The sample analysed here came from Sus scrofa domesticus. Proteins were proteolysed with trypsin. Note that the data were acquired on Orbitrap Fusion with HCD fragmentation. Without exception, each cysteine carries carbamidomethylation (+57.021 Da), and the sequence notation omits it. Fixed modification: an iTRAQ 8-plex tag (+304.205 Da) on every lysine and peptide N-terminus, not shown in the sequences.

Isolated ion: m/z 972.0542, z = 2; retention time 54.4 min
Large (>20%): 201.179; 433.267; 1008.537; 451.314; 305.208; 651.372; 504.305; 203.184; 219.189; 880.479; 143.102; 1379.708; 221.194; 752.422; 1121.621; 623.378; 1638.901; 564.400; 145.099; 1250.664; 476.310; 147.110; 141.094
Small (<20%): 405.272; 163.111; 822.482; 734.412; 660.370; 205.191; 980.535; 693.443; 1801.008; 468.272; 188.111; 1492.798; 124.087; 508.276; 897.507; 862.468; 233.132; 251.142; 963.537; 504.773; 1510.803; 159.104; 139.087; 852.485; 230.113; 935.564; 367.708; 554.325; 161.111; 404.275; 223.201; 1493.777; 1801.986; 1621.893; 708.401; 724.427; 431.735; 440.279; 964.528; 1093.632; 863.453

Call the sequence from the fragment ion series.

The precursor ion (m/z 972.0542, charge 2+) has a neutral mass of 1942.094 Da.

y series, read from the C-terminus, beginning at water plus a proton (19.018):
y1 451.314: +432.296 = K(+304.21)
y2 564.400: +113.086 = L/I
y3 693.443: +129.043 = E
y4 822.482: +129.039 = E
y5 935.564: +113.082 = L/I
MH+ minus the last y ion: 1007.54 = a gap, not read here

The b series goes from the N-terminus, and its starting value is a proton (1.007):
b1 433.267: +432.260 = Q with the terminal +304.21
b2 504.305: +71.038 = A
b3 651.372: +147.067 = F
b4 752.422: +101.050 = T
b5 880.479: +128.057 = Q
b6 1008.537: +128.058 = Q
b7 1121.621: +113.084 = L/I
b8 1250.664: +129.043 = E
b9 1379.708: +129.044 = E
b10 1492.798: +113.090 = L/I
From the final b ion to the whole peptide (MH+ minus water): 432.29 = K(+304.21)

Spectrum assigned to QAFTQQIEELK (calc. 1942.099 Da). The masses do not tell L from I, so that choice is not read from the ladders.

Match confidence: 0.99
Marked peaks: 230.113 (TQ internal) | 405.272 (a1) | 433.267 (b1) | 451.314 (y1) | 476.310 (a2) | 504.305 (b2) | 564.400 (y2) | 623.378 (a3) | 651.372 (b3) | 693.443 (y3) | 724.427 (a4) | 734.412 (b4-H2O) | 752.422 (b4) | 822.482 (y4) | 852.485 (a5) | 862.468 (b5-H2O) | 863.453 (b5-NH3) | 880.479 (b5) | 935.564 (y5) | 963.537 (precursor-NH3 2+) | 1008.537 (b6) | 1093.632 (a7) | 1121.621 (b7) | 1250.664 (b8) | 1379.708 (b9) | 1492.798 (b10)